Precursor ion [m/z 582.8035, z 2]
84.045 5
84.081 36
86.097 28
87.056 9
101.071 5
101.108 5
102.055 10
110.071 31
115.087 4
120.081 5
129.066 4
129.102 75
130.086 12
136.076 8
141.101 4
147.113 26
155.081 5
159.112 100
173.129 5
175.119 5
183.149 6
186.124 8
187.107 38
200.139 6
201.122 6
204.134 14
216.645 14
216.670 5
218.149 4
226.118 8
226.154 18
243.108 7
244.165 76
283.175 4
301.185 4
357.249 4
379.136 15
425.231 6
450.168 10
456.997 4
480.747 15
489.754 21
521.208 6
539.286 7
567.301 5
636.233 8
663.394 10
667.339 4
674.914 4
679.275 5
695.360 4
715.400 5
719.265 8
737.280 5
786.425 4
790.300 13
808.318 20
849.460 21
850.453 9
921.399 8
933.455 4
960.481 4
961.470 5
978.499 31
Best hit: SVEGEFRGVGK
How sure: 99%
Calculated mass: 1163.5935 Da
Share of listed intensity explained: 53%
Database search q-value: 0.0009
Protein match: 28S rRNA (uridine-N(3))-methyltransferase (Spout1, Q3UHX9)
Observed mass: 1163.592 Da
Residues the ladder does not order: G4-E5, F6-V9
Interpreted peaks: y1 = 147.113 | y2 = 204.134 | y6 = 663.394 | y8 = 849.460 | y8^2 = 425.231 | y9 = 978.499 | y9^2 = 489.754 | y10^2 = 539.286 | b2 = 187.107 | b9 = 961.470 | y1-18 = 129.102 | y1-17 = 130.086 | y2-18 = 186.124 | y9-18 = 960.481 | y9-18^2 = 480.747 | a2 = 159.112 | imm E-18 = 84.045 | imm K-17 = 84.081 | imm K = 101.108 | imm E = 102.055 | imm F = 120.081

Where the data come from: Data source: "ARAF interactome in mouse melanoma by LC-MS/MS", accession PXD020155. Organism: Mus musculus. Recorded for this sample: strain: NRAS-mutated mouse melanoma cells; material: cultured melanoma cells; medium: HAM F-12 with 10% fetal bovine serum; extract: anti-ARAF immunoprecipitation, on-bead tryptic digest. Peptides were generated by digestion with trypsin. MS/MS on Q Exactive HF-X, fragmentation by HCD.